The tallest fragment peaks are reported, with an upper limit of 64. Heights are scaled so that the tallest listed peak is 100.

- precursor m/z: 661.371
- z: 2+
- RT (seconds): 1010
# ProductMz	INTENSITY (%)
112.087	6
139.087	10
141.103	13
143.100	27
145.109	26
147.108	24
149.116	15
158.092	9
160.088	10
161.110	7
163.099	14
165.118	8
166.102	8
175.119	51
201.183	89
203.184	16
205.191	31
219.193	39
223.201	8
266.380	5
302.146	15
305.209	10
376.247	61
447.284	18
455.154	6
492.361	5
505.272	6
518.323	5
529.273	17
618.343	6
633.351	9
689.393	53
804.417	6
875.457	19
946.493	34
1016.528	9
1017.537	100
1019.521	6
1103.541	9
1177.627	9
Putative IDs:
1. (+304.21)-AAADAISVGSR (prob. 0.99)
Mods: an iTRAQ 8-plex tag on the N-terminus
Formula: C48[13C]7H96N17[15N]O19
Cleavages seen: 6 of 10
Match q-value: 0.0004
Measured neutral mass: 1320.727 Da
Order not shown by the fragments: A5-I6, S7-S10
Annotated peaks: 376.25: b1 | 689.39: y7 | 175.12: y1 | 946.49: y10 | 875.46: y9 | 447.28: b2 | 302.15: y3-17 | 158.09: y1-17 | 633.35: b4 | 804.42: y8 | 112.09: imm R-17 | 505.27: y5 | 518.32: b3

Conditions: The origin of the sample is Acanthochromis polyacanthus. Conditions of this sample: material: whole brain; time: juvenile, 5 weeks old; extract: protein, tryptic peptides, SCX fractionated; mixed channels: control and elevated CO2 (short-term, long-term, inter-generational) for sensitive and tolerant parental phenotypes. Enzyme used for proteolysis: trypsin. Tandem mass spectra were obtained on Q Exactive HF.